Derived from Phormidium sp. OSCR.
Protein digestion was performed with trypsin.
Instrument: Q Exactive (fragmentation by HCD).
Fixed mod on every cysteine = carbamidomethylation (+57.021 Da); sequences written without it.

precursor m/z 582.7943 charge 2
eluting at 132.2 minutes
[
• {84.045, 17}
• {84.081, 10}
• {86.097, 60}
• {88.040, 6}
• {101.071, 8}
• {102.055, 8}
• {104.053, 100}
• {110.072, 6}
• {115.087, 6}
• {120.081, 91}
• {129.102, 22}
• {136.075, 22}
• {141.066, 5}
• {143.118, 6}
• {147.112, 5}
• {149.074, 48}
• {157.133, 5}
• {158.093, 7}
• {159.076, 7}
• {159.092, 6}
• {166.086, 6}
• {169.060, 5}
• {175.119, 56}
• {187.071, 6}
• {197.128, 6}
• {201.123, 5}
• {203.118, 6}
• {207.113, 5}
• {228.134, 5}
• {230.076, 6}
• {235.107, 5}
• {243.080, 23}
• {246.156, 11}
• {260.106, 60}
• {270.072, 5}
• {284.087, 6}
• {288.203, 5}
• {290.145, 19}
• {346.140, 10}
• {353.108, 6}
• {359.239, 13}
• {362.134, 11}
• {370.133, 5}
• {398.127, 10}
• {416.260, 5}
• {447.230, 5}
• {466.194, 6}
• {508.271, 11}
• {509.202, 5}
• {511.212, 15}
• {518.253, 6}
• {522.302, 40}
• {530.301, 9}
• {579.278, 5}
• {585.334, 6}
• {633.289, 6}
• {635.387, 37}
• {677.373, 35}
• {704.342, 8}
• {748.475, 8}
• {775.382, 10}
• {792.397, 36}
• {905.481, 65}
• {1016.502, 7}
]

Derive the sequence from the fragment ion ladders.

The precursor ion (m/z 582.7943, charge 2+) has a neutral mass of 1163.574 Da.

y series, read from the C-terminus, starting from water plus a proton (19.018):
y1 175.119: +156.101 = R
y2 288.203: +113.084 = L/I
y3 416.260: +128.057 = Q
y4 530.301: +114.041 = N
y5 677.373: +147.072 = F
y6 792.397: +115.024 = D
y7 905.481: +113.084 = L/I
What is left from the last y ion to MH+: 259.10 = possibly C(+57.02) + V, or M + Q (order not shown)

Result: (259.10 Da)LDFNQLR, incomplete where a mass is shown. Leu and Ile weigh the same, so both are written L.

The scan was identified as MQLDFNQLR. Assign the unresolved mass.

The gap of 259.10 is MQ, calculated 259.099.
Peptide mass: 1163.576 Da (calculated).

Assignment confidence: confident
What each peak is:
imm(Q-NH3) 84.045
imm(L/I) 86.097
imm(D) 88.040
imm(Q) 101.071
imm(M) 104.053
imm(F) 120.081
y1-NH3+ 158.093
y1+ 175.119
b2-NH3+ 243.080
b2+ 260.106
y2+ 288.203
y3+ 416.260
y8-H2O++ 508.271
y4+ 530.301
y5+ 677.373
y6+ 792.397
y7+ 905.481